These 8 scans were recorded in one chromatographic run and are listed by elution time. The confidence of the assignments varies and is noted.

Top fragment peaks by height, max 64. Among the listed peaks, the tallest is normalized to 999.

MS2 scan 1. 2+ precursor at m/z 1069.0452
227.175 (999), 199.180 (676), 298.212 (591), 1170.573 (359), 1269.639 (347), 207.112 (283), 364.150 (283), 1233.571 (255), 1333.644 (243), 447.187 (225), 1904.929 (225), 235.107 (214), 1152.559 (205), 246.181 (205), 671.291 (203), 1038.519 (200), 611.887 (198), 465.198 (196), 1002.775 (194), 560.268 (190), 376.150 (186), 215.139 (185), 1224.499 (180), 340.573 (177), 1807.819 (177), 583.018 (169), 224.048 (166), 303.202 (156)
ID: LIAYETIVDQQNHM[Oxidation]AFVK with an M+1 precursor
Match confidence: 60%
Other contenders: none of these, 40%
Annotated peaks: 227.175 b2 | 199.180 a2 | 298.212 b3 | 364.150 internal-AYE | 1233.571 y10 | 246.181 y2 | 465.198 internal-AYET

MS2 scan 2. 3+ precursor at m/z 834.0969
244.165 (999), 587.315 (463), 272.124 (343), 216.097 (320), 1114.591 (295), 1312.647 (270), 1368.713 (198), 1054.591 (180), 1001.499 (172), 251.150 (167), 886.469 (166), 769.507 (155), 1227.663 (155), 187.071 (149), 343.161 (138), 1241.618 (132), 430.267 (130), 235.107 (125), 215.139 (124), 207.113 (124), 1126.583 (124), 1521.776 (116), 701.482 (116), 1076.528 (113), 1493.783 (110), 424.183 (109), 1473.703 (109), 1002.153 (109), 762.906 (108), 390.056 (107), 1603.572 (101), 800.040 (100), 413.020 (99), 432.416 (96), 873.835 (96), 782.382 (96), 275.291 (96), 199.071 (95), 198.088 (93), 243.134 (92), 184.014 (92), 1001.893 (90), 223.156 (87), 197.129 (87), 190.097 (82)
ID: GVDASQIISLM[Oxidation]GQEPERIESVPK with an M+1 precursor
Match confidence: 90%
Bond coverage: 6 of 22 | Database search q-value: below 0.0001 | Organism: Chlorobaculum tepidum
Annotated peaks: 244.165 y2 | 272.124 b3 | 1114.591 y20++ | 1368.713 y12 | 1054.591 y9 | 343.161 b4 | 430.267 y4

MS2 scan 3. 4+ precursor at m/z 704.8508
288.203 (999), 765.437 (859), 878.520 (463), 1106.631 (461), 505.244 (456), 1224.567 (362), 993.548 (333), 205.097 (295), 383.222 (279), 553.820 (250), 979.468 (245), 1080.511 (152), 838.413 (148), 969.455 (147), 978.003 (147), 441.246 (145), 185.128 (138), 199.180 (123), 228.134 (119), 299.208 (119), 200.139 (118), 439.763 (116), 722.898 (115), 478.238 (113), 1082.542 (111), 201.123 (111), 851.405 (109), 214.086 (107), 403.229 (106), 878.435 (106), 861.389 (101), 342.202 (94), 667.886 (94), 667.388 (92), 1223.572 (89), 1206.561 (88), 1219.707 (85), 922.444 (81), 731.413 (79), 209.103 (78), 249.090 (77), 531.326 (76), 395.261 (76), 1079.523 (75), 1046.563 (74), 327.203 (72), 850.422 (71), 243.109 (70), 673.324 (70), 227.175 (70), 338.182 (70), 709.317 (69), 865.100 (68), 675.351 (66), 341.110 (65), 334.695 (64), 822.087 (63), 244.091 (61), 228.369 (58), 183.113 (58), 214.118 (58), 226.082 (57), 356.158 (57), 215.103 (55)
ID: GFM[Oxidation]TTVHAYTNDQNILDLPHKDLR with an M+1 precursor
Match confidence: 95%
Bond coverage: 14 of 23 | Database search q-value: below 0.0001 | Organism: Chlorobaculum tepidum
Annotated peaks: 288.203 y2 | 765.437 y6 | 878.520 y7 | 1106.631 y9 | 993.548 y8 | 205.097 b2 | 383.222 y6++ | 553.820 y9++ | 978.003 y16++ | 199.180 internal-IL-CO | 228.134 internal-NI | 200.139 internal-NI-CO | 439.763 y7++ | 722.898 y12-NH3++ | 478.238 internal-PHKD | 201.123 internal-TV | 403.229 y3 | 861.389 b8 | 342.202 internal-ILD | 667.886 y11++ isotope | 667.388 y11++ | 1219.707 y10 | 731.413 y12++ | 209.103 internal-HA | 249.090 internal-M[Oxidation]T | 531.326 y4 | 243.109 internal-QN | 227.175 internal-IL | 338.182 internal-TVH | 334.695 y5++ | 822.087 y21+++ | 244.091 internal-DQ | 183.113 internal-TV-H2O

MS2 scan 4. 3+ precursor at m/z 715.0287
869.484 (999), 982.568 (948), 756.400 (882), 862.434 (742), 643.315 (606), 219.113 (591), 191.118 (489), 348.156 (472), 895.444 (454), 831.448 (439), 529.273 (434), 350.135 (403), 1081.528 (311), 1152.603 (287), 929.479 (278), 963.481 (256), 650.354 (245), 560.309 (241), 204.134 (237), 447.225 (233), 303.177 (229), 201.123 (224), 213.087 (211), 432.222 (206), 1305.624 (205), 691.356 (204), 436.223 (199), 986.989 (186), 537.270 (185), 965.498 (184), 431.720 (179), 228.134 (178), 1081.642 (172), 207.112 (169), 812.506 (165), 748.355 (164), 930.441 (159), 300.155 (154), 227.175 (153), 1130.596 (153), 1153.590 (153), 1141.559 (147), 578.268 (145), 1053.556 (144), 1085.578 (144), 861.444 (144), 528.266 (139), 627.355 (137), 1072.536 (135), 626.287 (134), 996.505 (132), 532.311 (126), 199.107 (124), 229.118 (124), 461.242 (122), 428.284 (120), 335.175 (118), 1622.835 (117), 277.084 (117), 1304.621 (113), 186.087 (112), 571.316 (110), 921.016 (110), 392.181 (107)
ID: VALGGAQELYGVTPDLTTMGK and a sodium ion in place of a proton (+21.982 Da), position not fixed by the fragments
Match confidence: 90%
Organism: Chlorobaculum tepidum
Annotated peaks: 862.434 y8 | 1081.528 b11 | 963.481 y9 | 650.354 y6 | 204.134 y2 | 436.223 y4 | 986.989 y19++ | 537.270 y5 | 431.720 y8++ | 748.355 b8 | 930.441 y18++ | 861.444 b9 | 335.175 y3

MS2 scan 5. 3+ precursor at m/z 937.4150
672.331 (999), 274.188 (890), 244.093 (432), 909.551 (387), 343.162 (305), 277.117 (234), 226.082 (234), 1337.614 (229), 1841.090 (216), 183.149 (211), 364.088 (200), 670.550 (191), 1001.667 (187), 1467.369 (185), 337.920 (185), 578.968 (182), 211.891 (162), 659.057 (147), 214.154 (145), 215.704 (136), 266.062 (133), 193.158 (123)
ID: QDVFEEDFPAFFGYSKDDPDADVR with an M+1 precursor
Match confidence: 60%
Other contenders: none of these, 40%
Annotated peaks: 672.331 y6 | 274.188 y2 | 244.093 b2 | 343.162 b3 | 277.117 internal-FE | 226.082 b2-H2O

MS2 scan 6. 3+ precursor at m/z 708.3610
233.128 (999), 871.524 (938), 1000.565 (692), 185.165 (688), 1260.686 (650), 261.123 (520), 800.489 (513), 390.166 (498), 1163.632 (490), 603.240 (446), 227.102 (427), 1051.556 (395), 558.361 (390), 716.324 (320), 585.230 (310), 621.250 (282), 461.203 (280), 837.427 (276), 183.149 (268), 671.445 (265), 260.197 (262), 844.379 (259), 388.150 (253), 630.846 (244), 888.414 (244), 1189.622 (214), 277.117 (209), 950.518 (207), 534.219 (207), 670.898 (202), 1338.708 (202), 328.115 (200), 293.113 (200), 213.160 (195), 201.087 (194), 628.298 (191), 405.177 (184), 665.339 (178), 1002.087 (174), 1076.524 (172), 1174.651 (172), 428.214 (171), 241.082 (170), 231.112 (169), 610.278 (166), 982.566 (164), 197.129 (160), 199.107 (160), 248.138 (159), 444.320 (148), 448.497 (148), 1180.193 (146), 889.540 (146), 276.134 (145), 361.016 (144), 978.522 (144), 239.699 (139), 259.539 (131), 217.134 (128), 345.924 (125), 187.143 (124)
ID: QFEESIQPYEAELNAIIK with an M+1 precursor
Match confidence: 99%
Bond coverage: 15 of 17 | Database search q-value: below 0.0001 | Organism: Chlorobaculum tepidum
Annotated peaks: 233.128 internal-PY-CO | 871.524 y8 | 1000.565 y9 | 1260.686 y11 | 261.123 internal-PY | 800.489 y7 | 390.166 internal-PYE | 1163.632 y10 | 603.240 b5-H2O | 558.361 y5 | 716.324 b6-H2O | 621.250 b5 | 461.203 internal-PYEA | 671.445 y6 | 260.197 y2 | 844.379 b7-H2O | 388.150 b3-NH3 | 630.846 y11++ | 277.117 internal-FE | 534.219 b4 | 293.113 internal-YE | 201.087 internal-EA | 405.177 b3 | 665.339 y17+++ | 428.214 internal-AELN | 982.566 y9-H2O | 248.138 a2 | 444.320 y4 | 276.134 b2 | 187.143 y3++

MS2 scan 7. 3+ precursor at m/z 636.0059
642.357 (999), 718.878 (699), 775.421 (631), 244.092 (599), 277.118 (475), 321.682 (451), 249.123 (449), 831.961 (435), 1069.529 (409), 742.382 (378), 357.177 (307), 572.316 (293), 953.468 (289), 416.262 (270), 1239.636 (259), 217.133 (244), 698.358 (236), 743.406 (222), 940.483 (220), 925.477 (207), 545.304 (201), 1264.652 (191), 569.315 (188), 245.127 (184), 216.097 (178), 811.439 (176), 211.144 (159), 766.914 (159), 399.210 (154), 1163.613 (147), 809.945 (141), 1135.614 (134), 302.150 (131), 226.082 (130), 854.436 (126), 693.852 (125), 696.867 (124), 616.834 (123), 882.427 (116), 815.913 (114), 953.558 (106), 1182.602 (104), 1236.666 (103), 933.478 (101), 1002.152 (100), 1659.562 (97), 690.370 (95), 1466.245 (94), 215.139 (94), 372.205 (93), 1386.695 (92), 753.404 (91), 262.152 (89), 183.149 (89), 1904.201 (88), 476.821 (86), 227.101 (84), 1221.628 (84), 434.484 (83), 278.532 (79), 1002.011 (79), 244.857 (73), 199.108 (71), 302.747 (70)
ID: unknown

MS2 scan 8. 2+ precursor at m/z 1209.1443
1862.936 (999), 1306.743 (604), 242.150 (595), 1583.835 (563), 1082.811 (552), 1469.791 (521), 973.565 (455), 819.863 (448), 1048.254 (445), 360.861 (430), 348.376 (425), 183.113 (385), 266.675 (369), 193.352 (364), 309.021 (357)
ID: QIVTIYDNYGYLTEVIVASVR with an M+1 precursor
Match confidence: 90%
Bond coverage: 5 of 20 | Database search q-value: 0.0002 | Organism: Chlorobaculum tepidum
Annotated peaks: 1306.743 y12 | 242.150 b2 | 1583.835 y14 | 1469.791 y13 | 973.565 y9

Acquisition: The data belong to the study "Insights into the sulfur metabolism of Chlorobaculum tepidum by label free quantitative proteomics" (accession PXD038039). The specimen is from Chlorobaculum tepidum TLS. Experimental condition: material: whole cell lysate; time: 40 hours post incubation. enzyme=trypsin. Fragmentation was done with HCD.